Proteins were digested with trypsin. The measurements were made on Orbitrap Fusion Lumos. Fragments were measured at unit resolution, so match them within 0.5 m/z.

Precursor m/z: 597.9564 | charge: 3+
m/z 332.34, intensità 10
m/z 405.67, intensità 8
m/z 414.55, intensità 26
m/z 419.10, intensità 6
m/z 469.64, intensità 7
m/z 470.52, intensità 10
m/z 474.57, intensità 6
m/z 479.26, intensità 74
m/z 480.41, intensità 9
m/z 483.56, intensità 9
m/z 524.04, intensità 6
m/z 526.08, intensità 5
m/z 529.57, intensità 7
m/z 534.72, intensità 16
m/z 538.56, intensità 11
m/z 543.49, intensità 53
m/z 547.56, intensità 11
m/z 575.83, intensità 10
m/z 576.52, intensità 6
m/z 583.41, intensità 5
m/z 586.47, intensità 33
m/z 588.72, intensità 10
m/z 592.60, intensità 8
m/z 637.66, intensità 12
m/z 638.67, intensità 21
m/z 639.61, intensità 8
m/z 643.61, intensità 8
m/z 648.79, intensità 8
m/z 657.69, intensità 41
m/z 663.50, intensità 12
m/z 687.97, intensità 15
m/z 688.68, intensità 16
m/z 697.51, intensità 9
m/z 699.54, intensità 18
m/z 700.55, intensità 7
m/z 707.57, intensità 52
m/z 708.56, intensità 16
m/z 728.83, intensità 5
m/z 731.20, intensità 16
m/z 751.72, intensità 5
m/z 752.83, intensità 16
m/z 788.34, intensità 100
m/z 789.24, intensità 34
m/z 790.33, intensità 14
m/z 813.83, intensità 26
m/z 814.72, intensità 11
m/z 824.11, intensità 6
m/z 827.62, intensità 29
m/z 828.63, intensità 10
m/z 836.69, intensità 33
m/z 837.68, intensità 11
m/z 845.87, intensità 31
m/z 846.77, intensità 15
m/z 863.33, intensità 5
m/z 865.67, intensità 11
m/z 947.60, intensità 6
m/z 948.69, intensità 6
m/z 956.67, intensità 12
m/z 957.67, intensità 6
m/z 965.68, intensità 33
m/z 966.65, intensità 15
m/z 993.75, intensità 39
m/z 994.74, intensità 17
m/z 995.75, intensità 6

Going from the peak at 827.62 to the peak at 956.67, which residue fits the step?
Gap of 129.05 observed, consistent with residue mass 129.04 for glutamate (E).

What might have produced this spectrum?
  GLHYDLQEEDLFNAK | firm, 99%

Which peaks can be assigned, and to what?
332.34 → y3
592.60 → y5
707.57 → y6
836.69 → y7
419.10 → y7(2+)
965.68 → y8
483.56 → y8(2+)
547.56 → y9(2+)
586.47 → b5
699.54 → b6
827.62 → b7
414.55 → b7(2+)
956.67 → b8
543.49 → b9(2+)
657.69 → b11(2+)
731.20 → b12(2+)
788.34 → b13(2+)
947.60 → y8-18
474.57 → y8-18(2+)
538.56 → y9-18(2+)
700.55 → b6 13C
708.56 → y6 13C
828.63 → b7 13C
837.68 → y7 13C
957.67 → b8 13C
966.65 → y8 13C

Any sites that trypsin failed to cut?
Zero missed sites.

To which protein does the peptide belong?
glutathione transferase (SELMODRAFT_113279, D8SC66), residues 29 to 43.